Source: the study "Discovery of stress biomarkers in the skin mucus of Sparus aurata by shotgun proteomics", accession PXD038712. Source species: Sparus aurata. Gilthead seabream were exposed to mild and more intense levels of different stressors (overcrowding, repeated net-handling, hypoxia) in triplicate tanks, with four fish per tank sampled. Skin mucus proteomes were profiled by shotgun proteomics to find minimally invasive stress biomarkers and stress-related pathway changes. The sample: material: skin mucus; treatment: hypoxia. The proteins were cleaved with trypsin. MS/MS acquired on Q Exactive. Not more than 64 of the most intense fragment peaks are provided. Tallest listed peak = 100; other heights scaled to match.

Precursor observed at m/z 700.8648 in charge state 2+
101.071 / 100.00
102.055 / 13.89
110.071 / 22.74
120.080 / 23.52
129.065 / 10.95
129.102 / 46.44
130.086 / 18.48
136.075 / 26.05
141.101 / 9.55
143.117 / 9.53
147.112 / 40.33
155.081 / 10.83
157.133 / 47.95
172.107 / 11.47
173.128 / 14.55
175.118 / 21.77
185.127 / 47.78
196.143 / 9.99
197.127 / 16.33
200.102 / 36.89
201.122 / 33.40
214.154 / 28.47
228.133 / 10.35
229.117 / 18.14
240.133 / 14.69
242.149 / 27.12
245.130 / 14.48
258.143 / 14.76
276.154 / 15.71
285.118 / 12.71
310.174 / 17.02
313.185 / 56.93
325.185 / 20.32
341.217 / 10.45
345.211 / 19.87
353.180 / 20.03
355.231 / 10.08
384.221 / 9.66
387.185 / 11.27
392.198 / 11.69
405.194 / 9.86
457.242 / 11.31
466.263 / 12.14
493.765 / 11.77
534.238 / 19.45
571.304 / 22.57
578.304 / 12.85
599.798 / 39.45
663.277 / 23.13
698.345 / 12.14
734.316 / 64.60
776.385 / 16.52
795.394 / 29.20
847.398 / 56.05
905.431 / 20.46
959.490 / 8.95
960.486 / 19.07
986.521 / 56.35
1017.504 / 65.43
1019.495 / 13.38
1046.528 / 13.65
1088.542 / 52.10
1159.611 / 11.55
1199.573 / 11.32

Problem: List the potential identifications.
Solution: LAQAGLLAEEEEK (confident)

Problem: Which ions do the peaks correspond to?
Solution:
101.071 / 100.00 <Imm-Q>
102.055 / 13.89 <Imm-E>
110.071 / 22.74 <?>
120.080 / 23.52 <?>
129.065 / 10.95 <int. AG>
129.102 / 46.44 <y1-H2O>
130.086 / 18.48 <y1-NH3>
136.075 / 26.05 <?>
141.101 / 9.55 <?>
143.117 / 9.53 <?>
147.112 / 40.33 <y1>
155.081 / 10.83 <?>
157.133 / 47.95 <a2>
172.107 / 11.47 <int. AQ-CO>
173.128 / 14.55 <?>
175.118 / 21.77 <?>
185.127 / 47.78 <b2>
196.143 / 9.99 <?>
197.127 / 16.33 <?>
200.102 / 36.89 <int. AQ>
201.122 / 33.40 <?>
214.154 / 28.47 <?>
228.133 / 10.35 <?>
229.117 / 18.14 <?>
240.133 / 14.69 <?>
242.149 / 27.12 <int. AGL>
245.130 / 14.48 <?>
258.143 / 14.76 <y2-H2O>
276.154 / 15.71 <y2>
285.118 / 12.71 <?>
310.174 / 17.02 <?>
313.185 / 56.93 <b3>
325.185 / 20.32 <?>
341.217 / 10.45 <?>
345.211 / 19.87 <?>
353.180 / 20.03 <?>
355.231 / 10.08 <int. AGLL>
384.221 / 9.66 <b4>
387.185 / 11.27 <y3-H2O>
392.198 / 11.69 <?>
405.194 / 9.86 <y3>
457.242 / 11.31 <?>
466.263 / 12.14 <?>
493.765 / 11.77 <?>
534.238 / 19.45 <y4>
571.304 / 22.57 <?>
578.304 / 12.85 <?>
599.798 / 39.45 <y11-H2O(2+)>
663.277 / 23.13 <y5>
698.345 / 12.14 <?>
734.316 / 64.60 <y6>
776.385 / 16.52 <?>
795.394 / 29.20 <?>
847.398 / 56.05 <y7>
905.431 / 20.46 <?>
959.490 / 8.95 <?>
960.486 / 19.07 <y8>
986.521 / 56.35 <?>
1017.504 / 65.43 <y9>
1019.495 / 13.38 <?>
1046.528 / 13.65 <?>
1088.542 / 52.10 <y10>
1159.611 / 11.55 <?>
1199.573 / 11.32 <y11-NH3>

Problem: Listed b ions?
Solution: b2, b3 and b4.